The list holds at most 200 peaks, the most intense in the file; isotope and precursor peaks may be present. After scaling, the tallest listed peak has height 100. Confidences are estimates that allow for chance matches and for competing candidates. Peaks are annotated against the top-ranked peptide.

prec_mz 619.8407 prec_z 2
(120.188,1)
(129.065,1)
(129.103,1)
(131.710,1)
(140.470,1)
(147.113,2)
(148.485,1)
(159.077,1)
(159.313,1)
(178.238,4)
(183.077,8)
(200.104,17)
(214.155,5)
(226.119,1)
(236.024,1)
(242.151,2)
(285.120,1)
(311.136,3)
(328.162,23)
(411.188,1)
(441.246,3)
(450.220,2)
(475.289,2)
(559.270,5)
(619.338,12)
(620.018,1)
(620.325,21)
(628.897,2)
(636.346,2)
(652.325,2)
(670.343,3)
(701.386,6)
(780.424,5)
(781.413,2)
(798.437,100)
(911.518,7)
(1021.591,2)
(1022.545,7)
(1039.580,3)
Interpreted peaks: 147.113: y1, 475.289: y4, 701.386: y6, 798.437: y7, 911.518: y8, 1039.580: y9, 200.104: b2, 328.162: b3, 441.246: b4, 129.103: y1-H2O, 780.424: y7-H2O, 781.413: y7-NH3, 1022.545: y9-NH3, 183.077: b2-NH3, 311.136: b3-NH3, 214.155: int. QL-CO, 242.151: int. QL, 411.188: int. PPES
Best candidate: AQQLPPESLQK - firm, 99%
PTMs: none
Chemical formula: C54H91N15O18
Calculated mass: 1237.6667 Da
Precursor mass error: +0.2 ppm
Backbone bonds with an ion: 6 of 10
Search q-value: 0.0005
Stretches of unproven order: A1-Q2, P6-E7, S8-Q10

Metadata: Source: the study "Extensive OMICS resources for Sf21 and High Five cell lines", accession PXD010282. The study's record names Spodoptera frugiperda and Trichoplusia ni. Sample details: strain: High Five; material: cells; extract: tryptic peptides, high pH reversed-phase prefractionated; method: MaxQuant Andromeda peak list, HCD FTMS. Proteins were subjected to digestion with trypsin. These are deconvoluted peaks, so an ion of higher charge, the precursor included, can appear at its 1+ m/z.